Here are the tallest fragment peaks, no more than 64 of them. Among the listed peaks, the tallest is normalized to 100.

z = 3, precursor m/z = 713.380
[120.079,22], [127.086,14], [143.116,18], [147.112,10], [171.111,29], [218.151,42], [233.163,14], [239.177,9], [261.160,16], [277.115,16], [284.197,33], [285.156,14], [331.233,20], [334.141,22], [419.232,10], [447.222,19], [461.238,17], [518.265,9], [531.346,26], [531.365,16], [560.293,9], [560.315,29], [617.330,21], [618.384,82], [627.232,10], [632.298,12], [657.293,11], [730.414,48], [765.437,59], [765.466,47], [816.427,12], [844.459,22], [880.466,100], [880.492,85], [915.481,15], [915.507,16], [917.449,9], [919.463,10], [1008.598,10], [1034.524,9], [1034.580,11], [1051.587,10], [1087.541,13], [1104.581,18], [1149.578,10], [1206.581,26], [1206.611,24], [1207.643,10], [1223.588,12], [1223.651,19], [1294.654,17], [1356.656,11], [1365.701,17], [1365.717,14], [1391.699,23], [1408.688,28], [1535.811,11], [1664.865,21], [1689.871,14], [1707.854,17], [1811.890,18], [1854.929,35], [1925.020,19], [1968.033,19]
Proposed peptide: none found
Observed mass: 2137.118 Da

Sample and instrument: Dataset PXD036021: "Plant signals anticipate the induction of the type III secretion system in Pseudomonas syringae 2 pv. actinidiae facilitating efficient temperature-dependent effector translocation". The origin of the sample is Pseudomonas syringae. Secretome of Pseudomonas syringae pv. actinidiae biovar 3 was compared after 24 h in hrp-inducing minimal medium with or without kiwifruit or tomato leaf extract. The study asks how plant signals and temperature affect type III secretion and protein secretion. Digestion: trypsin. The instrument in this experiment was TripleTOF 5600.